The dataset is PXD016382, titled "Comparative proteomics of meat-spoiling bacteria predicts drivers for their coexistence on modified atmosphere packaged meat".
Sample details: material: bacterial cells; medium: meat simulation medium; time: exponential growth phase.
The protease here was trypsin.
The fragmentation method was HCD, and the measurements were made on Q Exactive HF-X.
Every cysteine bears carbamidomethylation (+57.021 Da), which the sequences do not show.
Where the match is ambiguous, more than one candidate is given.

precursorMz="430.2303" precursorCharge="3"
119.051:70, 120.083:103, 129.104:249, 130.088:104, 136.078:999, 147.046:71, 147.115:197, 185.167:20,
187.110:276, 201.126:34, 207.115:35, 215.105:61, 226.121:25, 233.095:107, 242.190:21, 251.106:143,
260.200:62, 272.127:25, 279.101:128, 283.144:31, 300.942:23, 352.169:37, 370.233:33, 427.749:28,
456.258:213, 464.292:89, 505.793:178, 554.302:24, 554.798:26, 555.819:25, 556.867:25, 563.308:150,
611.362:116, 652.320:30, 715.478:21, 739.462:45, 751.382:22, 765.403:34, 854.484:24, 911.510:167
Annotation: y1+ at 147.115; y2+ at 260.200; y4+ at 464.292; y5+ at 611.362; y6+ at 739.462; y6++ at 370.233; y7+ at 854.484; y7++ at 427.749; y8+ at 911.510; y8++ at 456.258; y9++ at 505.793; y10++ at 563.308; b2+ at 279.101; y1-H2O+ at 129.104; y1-NH3+ at 130.088; y2-H2O+ at 242.190; y10-H2O++ at 554.302; y10-NH3++ at 554.798; a2+ at 251.106; DV-CO internal at 187.110; DV internal at 215.105; DVG internal at 272.127; FGF internal at 352.169; imm(F) at 120.083; imm(Y) at 136.078
Suggested sequence: YDVGDKFGFLK (99%)
Mods: none
Calculated mass: 1287.6499 Da
Error: +14.8 ppm
Matched intensity: 86%
Bonds covered: 9 of 10
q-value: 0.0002
Measured neutral mass: 1287.669 Da